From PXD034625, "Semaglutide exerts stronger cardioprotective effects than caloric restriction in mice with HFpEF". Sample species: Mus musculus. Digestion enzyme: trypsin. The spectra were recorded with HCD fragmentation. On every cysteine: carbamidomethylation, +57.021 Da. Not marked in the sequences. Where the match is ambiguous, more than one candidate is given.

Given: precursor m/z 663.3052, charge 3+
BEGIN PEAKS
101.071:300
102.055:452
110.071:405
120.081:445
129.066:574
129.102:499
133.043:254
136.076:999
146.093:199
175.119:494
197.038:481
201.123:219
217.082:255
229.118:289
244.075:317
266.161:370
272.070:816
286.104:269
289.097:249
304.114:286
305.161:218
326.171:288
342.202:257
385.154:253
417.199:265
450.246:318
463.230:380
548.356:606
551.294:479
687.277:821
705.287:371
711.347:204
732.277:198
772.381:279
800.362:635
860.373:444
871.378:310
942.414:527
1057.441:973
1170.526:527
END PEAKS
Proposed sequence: unassigned
Measured neutral mass: 1986.894 Da